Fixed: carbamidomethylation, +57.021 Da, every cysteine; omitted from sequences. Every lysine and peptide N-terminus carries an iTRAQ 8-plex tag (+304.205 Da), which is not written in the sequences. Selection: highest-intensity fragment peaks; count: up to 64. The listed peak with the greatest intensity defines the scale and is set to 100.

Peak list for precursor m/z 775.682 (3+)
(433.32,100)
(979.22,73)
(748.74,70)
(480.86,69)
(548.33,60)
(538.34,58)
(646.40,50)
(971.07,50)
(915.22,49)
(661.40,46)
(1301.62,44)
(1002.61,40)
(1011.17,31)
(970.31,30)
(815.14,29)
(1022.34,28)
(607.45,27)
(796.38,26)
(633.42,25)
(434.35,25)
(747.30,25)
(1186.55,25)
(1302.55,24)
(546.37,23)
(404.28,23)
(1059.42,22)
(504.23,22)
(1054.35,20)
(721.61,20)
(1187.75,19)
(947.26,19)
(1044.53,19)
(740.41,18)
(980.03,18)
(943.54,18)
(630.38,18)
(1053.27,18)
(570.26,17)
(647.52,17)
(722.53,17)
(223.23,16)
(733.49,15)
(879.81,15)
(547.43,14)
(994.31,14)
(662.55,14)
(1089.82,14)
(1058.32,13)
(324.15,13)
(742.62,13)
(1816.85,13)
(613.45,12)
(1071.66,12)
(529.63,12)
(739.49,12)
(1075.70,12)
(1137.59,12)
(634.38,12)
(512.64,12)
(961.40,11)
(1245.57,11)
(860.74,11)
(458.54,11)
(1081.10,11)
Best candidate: QAEYFQDDM[Oxidation]TESDRNR
Est. probability: 0.99
Runners-up: nothing close
Molecular formula: C88[13C]7H145N28[15N]O37S
Intensity explained: 26%
Backbone bonds with an ion: 9 of 15
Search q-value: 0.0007
Precursor neutral mass: 2324.024 Da
Residues the ladder does not order: A2-E3, M9-E11, S12-D13, R14-R16
Fragment ions: y3++ +RNR at 223.23; y5++ +SD at 324.15; y8++ +M[Oxidation]TE at 512.64; y9++ +D at 570.26; y15++ at 947.26; b1 +Q at 433.32; b3 +AE at 633.42; b4 +Y at 796.38; b5 +F at 943.54; b6 +Q at 1071.66; b7 +D at 1186.55; b8 +D at 1301.62; y5-NH3 at 630.38; b1 13C at 434.35; b3 13C at 634.38; b7 13C at 1187.75; b8 13C at 1302.55

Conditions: The sample comes from Rattus rattus. The sample: material: INS-1E insulinoma cells; strain: INS-1E. Digestion protease: trypsin. Mass spectrometer LTQ Orbitrap Velos, fragmentation CID. MS2 resolution: low (0.5 m/z tolerance).